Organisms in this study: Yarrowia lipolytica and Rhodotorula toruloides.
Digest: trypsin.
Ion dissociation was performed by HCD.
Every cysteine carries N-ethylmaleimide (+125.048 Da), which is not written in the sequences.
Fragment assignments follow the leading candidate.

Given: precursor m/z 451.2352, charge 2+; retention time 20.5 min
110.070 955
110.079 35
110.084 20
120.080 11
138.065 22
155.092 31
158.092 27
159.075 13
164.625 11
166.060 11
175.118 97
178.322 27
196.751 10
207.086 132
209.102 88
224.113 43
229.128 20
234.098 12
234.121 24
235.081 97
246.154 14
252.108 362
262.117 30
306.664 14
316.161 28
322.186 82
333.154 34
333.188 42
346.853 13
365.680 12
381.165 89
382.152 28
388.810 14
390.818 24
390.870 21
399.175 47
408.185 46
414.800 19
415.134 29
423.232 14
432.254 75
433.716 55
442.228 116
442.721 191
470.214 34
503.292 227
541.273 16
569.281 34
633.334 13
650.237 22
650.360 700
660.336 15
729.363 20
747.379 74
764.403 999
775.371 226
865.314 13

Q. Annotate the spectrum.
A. 175.118 = y1 +R; 246.154 = y2 +A; 333.188 = y3 +S; 432.254 = y4 +V; 503.292 = y5 +A; 650.360 = y6 +F; 764.403 = y7 +N; 252.108 = b2 +HN; 399.175 = b3 +F; 470.214 = b4 +A; 569.281 = b5 +V; 158.092 = y1-NH3; 229.128 = y2-NH3; 316.161 = y3-NH3; 633.334 = y6-NH3; 747.379 = y7-NH3; 234.098 = b2-H2O; 235.081 = b2-NH3; 381.165 = b3-H2O; 382.152 = b3-NH3; 224.113 = a2; 442.228 = p-H2O²⁺; 442.721 = p-NH3²⁺; 159.075 = internal-SA; 234.121 = internal-NF-CO; 262.117 = internal-NF; 333.154 = internal-NFA; 110.070 = immonium H; 120.080 = immonium F

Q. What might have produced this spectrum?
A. HNFAVSAR
Assignment confidence: almost certain
Could also be: nothing close

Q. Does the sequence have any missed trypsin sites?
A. No missed cleavages.

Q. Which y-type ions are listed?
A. y1, y2, y3, y4, y5, y6 and y7.

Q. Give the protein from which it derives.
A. Regulatorof chromosome condensation (Rt10032_c10g4368, A0A511KIZ7, Rhodotorula toruloides), residues 593 to 600; it is shared, with other genes numbering 2.

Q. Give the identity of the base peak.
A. That's y7 at m/z 764.403, in other words the last 7 residues (NFAVSAR), charge 1+.